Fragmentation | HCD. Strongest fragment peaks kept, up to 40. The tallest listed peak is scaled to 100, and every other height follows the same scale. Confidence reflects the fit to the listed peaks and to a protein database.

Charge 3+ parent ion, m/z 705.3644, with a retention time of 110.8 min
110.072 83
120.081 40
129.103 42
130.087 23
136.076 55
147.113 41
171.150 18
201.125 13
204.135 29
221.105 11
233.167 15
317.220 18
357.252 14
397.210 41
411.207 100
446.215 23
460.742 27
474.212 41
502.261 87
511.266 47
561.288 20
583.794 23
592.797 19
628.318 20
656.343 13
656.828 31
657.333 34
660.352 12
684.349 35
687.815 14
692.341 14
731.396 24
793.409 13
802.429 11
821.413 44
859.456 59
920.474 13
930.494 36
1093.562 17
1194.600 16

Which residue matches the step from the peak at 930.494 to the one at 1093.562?
Spacing 163.068 -> tyrosine (Y), residue mass 163.063.

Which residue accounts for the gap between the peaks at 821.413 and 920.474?
That is a gap of 99.061, so it matches valine (V) (residue mass 99.068).

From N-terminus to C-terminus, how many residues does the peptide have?
Peptide length = 20 residues.

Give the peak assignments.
[(147.113, "y1 +K"), (204.135, "y2 +G"), (317.220, "y3 +L"), (561.288, "y5 +DE"), (660.352, "y6 +V"), (731.396, "y7 +A"), (802.429, "y8 +A"), (859.456, "y9 +G"), (930.494, "y10 +A"), (1093.562, "y11 +Y"), (1194.600, "y12 +T"), (474.212, "b4"), (684.349, "b6 +PL"), (821.413, "b7 +H"), (411.207, "b7++"), (920.474, "b8 +V"), (460.742, "b8++"), (511.266, "b9++ +T"), (592.797, "b10++ +Y"), (628.318, "b11++ +A"), (656.828, "b12++ +G"), (692.341, "b13++ +A"), (129.103, "y1-H2O"), (130.087, "y1-NH3"), (502.261, "b9-H2O++"), (583.794, "b10-H2O++"), (446.215, "a4"), (793.409, "a7"), (201.125, "int VT"), (110.072, "Imm-H"), (136.076, "Imm-Y"), (657.333, "b12++ isotope")]

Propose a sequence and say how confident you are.
(pyro)-QPQHPLHVTYAGAAVDELGK (0.99)